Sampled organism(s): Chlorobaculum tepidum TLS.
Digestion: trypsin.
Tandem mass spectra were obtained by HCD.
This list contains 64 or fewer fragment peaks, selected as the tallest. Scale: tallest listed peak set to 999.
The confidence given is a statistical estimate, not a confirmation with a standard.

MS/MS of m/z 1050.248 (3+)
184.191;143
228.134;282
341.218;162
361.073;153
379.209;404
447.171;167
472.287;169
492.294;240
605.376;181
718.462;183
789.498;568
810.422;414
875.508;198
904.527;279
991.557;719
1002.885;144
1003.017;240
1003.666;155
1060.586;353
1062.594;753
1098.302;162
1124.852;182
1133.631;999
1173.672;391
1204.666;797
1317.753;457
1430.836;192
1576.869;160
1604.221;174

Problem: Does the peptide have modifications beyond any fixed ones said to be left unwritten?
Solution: Negative.

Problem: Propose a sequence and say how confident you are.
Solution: VQIIHQGVGQITETDVLLAAASDAIIIGFR 99%

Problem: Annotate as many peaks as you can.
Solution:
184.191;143 [unassigned]
228.134;282 [b2]
341.218;162 [b3]
361.073;153 [unassigned]
379.209;404 [y3]
447.171;167 [int TETD]
472.287;169 [unassigned]
492.294;240 [y4]
605.376;181 [y5]
718.462;183 [y6]
789.498;568 [y7]
810.422;414 [b15²⁺]
875.508;198 [b8]
904.527;279 [y8]
991.557;719 [y9]
1002.885;144 [unassigned]
1003.017;240 [unassigned]
1003.666;155 [unassigned]
1060.586;353 [b10]
1062.594;753 [y10]
1098.302;162 [unassigned]
1124.852;182 [unassigned]
1133.631;999 [y11]
1173.672;391 [b11]
1204.666;797 [y12]
1317.753;457 [y13]
1430.836;192 [y14]
1576.869;160 [unassigned]
1604.221;174 [unassigned]

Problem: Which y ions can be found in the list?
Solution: y3, y4, y5, y6, y7, y8, y9, y10, y11, y12, y13 and y14.